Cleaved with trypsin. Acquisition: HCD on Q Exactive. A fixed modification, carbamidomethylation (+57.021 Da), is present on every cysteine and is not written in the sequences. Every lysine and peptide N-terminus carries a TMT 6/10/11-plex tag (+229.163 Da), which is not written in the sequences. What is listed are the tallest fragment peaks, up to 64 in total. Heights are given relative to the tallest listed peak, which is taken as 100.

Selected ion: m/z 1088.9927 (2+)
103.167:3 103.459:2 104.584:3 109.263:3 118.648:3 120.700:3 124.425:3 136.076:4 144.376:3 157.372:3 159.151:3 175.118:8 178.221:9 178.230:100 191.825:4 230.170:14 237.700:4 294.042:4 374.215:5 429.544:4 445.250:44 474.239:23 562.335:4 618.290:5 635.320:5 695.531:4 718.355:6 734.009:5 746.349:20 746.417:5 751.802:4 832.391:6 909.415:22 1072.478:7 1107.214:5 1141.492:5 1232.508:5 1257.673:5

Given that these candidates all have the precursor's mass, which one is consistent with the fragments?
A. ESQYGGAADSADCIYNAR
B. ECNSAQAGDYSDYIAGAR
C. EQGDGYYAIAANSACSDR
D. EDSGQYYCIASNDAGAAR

D, namely EDSGQYYCIASNDAGAAR.

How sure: 0.99
Assigned peaks: 136.076 is Imm-Y, 175.118 is y1, 230.170 is tag ion, 374.215 is y4, 445.250 is y5, 474.239 is b2, 618.290 is b4, 718.355 is a5, 746.349 is b5, 832.391 is y9, 909.415 is b6, 1072.478 is b7, 1232.508 is b8